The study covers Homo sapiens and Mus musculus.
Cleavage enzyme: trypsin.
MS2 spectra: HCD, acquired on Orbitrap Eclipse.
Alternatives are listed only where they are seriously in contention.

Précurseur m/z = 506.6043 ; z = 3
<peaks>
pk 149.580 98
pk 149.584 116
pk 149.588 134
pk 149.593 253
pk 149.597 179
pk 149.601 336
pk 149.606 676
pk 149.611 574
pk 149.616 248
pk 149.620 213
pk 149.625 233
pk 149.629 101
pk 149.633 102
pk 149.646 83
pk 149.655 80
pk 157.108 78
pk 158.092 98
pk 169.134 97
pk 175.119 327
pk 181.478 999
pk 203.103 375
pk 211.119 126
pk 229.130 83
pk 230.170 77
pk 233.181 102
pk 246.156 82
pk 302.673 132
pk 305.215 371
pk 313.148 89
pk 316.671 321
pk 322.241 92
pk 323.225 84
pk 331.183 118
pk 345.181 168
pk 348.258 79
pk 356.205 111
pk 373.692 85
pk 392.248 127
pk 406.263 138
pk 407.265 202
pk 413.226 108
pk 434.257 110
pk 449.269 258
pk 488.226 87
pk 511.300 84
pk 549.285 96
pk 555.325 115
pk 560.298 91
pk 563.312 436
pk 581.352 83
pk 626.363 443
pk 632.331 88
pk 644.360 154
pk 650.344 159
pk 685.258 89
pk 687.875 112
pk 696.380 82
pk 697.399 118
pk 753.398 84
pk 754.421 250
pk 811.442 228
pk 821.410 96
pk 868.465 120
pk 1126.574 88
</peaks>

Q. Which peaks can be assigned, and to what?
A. 203.103 = y2 | 305.215 = tag ion | 356.205 = int GAAR | 392.248 = b1 | 449.269 = b2 | 555.325 = y5 | 560.298 = b11++ | 563.312 = b4 | 626.363 = y6 | 632.331 = b5-H2O | 650.344 = b5 | 697.399 = y7 | 754.421 = y8 | 811.442 = y9 | 821.410 = b8 | 868.465 = y10

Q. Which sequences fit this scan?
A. [+304.2071]-SGGGSGGGAARPVSP (high)